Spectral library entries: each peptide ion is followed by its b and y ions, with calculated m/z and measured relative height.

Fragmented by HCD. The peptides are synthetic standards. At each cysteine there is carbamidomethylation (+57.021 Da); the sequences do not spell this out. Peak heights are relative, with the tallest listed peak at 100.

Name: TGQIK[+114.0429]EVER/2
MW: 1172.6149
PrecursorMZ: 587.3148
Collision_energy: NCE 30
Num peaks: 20
159.076 13 b2+
175.119 19 y1+
287.135 55 b3+
304.162 15 y2+
387.709 4 y5++
400.219 11 b4+
403.230 15 y3+
444.251 16 y6++
500.259 10 b8++
508.280 13 y7++
532.273 41 y4+
536.791 17 y8++
642.357 6 b5+
771.400 2 b6+
774.410 100 y5+
870.468 5 b7+
887.495 67 y6+
999.511 4 b8+
1015.553 8 y7+
1072.575 3 y8+

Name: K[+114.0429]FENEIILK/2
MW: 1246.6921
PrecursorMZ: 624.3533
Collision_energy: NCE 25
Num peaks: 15
147.113 35 y1+
260.197 50 y2+
373.281 27 y3+
390.214 31 b2+
438.217 4 b6++
486.365 13 y4+
519.256 17 b3+
633.299 4 b4+
729.451 27 y6+
762.342 16 b5+
858.493 100 y7+
875.426 33 b6+
988.510 52 b7+
1005.562 40 y8+
1101.594 30 b8+

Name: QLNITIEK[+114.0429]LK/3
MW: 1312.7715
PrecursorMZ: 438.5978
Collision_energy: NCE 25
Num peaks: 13
147.113 13 y1+
242.150 9 b2+
260.197 14 y2+
356.193 13 b3+
372.734 7 y5++
423.258 8 y6++
469.277 20 b4+
502.335 38 y3+
570.325 22 b5+
631.377 100 y4+
683.409 3 b6+
744.461 50 y5+
845.509 13 y6+

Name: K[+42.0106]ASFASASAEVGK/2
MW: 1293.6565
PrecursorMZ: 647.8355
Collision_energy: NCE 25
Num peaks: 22
147.113 2 y1+
204.134 16 y2+
242.150 72 b2+
303.203 10 y3+
329.182 31 b3+
432.245 5 y4+
476.250 9 b4+
503.282 5 y5+
527.264 2 y11++
547.287 12 b5+
590.314 13 y6+
634.320 3 b6+
661.352 13 y7+
705.357 3 b7+
748.384 44 y8+
792.389 1 b8+
819.421 46 y9+
966.489 30 y10+
992.468 4 b10+
1053.521 100 y11+
1091.537 5 b11+
1124.558 15 y12+